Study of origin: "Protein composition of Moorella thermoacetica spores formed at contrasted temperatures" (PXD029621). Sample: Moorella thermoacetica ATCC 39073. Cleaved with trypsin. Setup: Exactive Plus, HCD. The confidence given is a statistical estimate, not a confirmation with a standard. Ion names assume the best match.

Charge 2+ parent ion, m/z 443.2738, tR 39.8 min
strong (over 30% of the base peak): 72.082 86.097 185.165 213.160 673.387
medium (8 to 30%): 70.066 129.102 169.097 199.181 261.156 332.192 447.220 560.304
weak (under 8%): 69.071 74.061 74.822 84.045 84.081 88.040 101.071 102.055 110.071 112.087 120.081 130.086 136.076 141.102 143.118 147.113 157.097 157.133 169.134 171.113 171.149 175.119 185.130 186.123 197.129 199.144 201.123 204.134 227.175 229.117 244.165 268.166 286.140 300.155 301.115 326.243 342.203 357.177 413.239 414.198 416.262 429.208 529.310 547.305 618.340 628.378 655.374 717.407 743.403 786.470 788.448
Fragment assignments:
mz,ion
72.082,imm. V
84.081,imm. K-NH3
86.097,imm. L/I
88.040,imm. D
129.102,y1-H2O
130.086,y1-NH3
147.113,y1
185.165,a2
186.123,y2-H2O
199.181,int IL-CO
201.123,int LD-CO
204.134,y2
213.160,b2
227.175,int IL
229.117,int LD
261.156,y3
300.155,int LDA
301.115,int DAGG
326.243,b3
332.192,y4
342.203,int LLD
357.177,int LDAG
413.239,int LLDA
429.208,y5-H2O
447.220,y5
560.304,y6
655.374,y7-H2O
673.387,y7
786.470,y8
Interpretation: VILLDAGGK
Est. probability: 99%
Lower-ranked matches: n/a
Modified residues: none | Intensity explained: 80% | Bond coverage: 8 of 8 | Observed mass: 884.533 Da | Order not shown by the fragments: none